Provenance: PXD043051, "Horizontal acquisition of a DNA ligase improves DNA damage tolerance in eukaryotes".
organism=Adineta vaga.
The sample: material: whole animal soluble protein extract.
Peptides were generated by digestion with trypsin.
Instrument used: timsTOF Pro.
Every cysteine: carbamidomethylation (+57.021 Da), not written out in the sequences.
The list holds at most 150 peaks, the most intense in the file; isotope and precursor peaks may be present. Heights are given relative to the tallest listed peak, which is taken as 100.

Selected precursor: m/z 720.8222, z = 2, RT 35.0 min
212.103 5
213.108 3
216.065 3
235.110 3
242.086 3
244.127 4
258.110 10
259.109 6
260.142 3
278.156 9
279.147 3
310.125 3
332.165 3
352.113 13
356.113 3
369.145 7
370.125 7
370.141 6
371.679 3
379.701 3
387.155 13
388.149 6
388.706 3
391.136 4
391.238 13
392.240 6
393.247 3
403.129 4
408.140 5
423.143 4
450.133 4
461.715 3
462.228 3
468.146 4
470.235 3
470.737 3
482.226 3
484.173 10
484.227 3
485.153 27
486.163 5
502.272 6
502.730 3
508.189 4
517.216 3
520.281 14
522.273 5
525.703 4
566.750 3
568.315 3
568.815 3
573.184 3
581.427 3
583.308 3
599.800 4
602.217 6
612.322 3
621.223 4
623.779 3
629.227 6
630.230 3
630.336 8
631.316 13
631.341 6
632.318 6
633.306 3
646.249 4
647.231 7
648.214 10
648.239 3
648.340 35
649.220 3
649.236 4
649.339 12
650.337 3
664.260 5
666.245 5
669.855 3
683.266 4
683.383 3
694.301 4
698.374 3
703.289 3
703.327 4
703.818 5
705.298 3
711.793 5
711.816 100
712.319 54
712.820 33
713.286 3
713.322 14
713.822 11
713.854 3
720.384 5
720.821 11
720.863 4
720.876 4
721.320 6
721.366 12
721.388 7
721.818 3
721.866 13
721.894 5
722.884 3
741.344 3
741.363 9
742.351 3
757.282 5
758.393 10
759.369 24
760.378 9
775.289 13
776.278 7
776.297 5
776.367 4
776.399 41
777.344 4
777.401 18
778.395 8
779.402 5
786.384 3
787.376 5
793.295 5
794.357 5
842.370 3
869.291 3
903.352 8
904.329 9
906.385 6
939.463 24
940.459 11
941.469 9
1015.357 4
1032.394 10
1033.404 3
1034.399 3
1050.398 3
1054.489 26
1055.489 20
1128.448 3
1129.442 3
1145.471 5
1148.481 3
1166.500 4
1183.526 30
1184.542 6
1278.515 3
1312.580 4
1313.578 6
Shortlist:
1. QEEDYQQELMK [99%]
Theoretical neutral mass: 1439.6239 Da; Matched intensity: 67%
Peak labels: [(258.11, "b2+"), (260.14, "y2-H2O+"), (278.16, "y2+"), (369.15, "b3-H2O+"), (370.13, "b3-NH3+"), (379.70, "y6-H2O++"), (387.16, "b3+"), (388.71, "y6++"), (391.24, "y3+"), (392.24, "y3+ iso1"), (393.25, "y3+ iso2"), (408.14, "internal EDY"), (461.72, "y7-NH3++"), (470.24, "y7++"), (470.74, "y7++ iso1"), (484.17, "b4-H2O+"), (485.15, "b4-NH3+"), (502.27, "y4-H2O+"), (520.28, "y4+"), (630.34, "y5-H2O+"), (631.32, "y5-NH3+"), (631.34, "y5-H2O+ iso1"), (632.32, "y5-NH3+ iso1"), (647.23, "b5-H2O+"), (648.21, "b5-NH3+"), (648.24, "b5-H2O+ iso1"), (648.34, "y5+"), (649.22, "b5-NH3+ iso1"), (649.34, "y5+ iso1"), (650.34, "y5+ iso2"), (711.82, "prec-H2O++"), (712.32, "prec-H2O++ iso1"), (712.82, "prec-H2O++ iso2"), (713.32, "prec-H2O++ iso3"), (720.82, "prec++"), (721.32, "prec++ iso1"), (721.82, "prec++ iso2"), (758.39, "y6-H2O+"), (759.37, "y6-NH3+"), (760.38, "y6-NH3+ iso1"), (775.29, "b6-H2O+"), (776.28, "b6-NH3+"), (776.30, "b6-H2O+ iso1"), (776.40, "y6+"), (777.40, "y6+ iso1"), (793.30, "b6+"), (903.35, "b7-H2O+"), (904.33, "b7-NH3+"), (939.46, "y7+"), (940.46, "y7+ iso1"), (941.47, "y7+ iso2"), (1032.39, "b8-H2O+"), (1033.40, "b8-H2O+ iso1"), (1034.40, "b8-H2O+ iso2"), (1050.40, "b8+"), (1054.49, "y8+"), (1055.49, "y8+ iso1"), (1145.47, "b9-H2O+"), (1166.50, "y9-NH3+"), (1183.53, "y9+"), (1312.58, "y10+")]